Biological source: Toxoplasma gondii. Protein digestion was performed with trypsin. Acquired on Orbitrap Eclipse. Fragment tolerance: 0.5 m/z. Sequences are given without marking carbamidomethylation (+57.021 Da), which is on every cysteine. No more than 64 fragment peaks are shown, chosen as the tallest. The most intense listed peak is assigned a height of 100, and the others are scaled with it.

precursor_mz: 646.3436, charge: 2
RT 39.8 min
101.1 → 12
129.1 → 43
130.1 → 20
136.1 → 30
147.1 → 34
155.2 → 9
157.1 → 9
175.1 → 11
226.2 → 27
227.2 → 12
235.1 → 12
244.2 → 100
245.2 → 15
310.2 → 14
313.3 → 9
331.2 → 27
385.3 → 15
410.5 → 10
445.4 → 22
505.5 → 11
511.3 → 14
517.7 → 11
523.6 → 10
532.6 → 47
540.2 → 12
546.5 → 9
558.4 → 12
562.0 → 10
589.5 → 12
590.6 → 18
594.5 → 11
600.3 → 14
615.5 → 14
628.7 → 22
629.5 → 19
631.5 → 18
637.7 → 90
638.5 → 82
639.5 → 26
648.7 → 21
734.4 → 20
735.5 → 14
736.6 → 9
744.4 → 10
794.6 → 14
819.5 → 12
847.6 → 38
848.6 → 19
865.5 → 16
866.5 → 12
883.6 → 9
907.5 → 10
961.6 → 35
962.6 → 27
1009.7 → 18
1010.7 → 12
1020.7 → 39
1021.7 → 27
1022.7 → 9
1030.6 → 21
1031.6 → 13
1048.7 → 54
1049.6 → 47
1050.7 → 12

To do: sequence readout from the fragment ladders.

The neutral mass of the precursor (m/z 646.3436, 2+) is 1290.673 Da.

We read the y series from the C-terminus, starting from water plus a proton (19.018):
y1 147.1: +128.1 = K/Q
y2 244.2: +97.1 = P
y3 331.2: +87.0 = S
y4 445.4: +114.2 = N
y5 558.4: +113.0 = L/I
y6 744.4: +186.0 = W
y7 907.5: +163.1 = Y
The last y ion falls 384.2 short of MH+, which corresponds to residues left unassigned

b ions read from the N-terminal end; the starting point is a proton (1.007):
b? 385.3: +384.3 = residues left unassigned
b? 734.4: +349.1 = possibly W + Y (order not shown)
b? 847.6: +113.2 = L/I
b? 961.6: +114.0 = N
b? 1048.7: +87.1 = S
From the final b ion to the full peptide (MH+, water subtracted): 225.0 = possibly K/Q + P (order not shown)

So far the sequence reads (384.3 Da)YWLNSP(K/Q), with masses in place of the unread parts. I and L are not distinguished.

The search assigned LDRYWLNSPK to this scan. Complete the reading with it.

Gap 384.3 -> LDR (384.212)
Whole peptide: calculated 1290.672 Da, measured 1290.673.

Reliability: 0.99
Interpreted peaks: 129.1: y1-H2O, 136.1: Y immonium, 147.1: y1, 226.2: y2-H2O, 244.2: y2, 313.3: y3-H2O, 331.2: y3, 385.3: b3, 445.4: y4, 532.6: y8²⁺, 558.4: y5, 637.7: p-H2O²⁺, 734.4: b5, 744.4: y6, 847.6: b6, 848.6: b6 iso1, 907.5: y7, 961.6: b7, 1030.6: b8-H2O, 1048.7: b8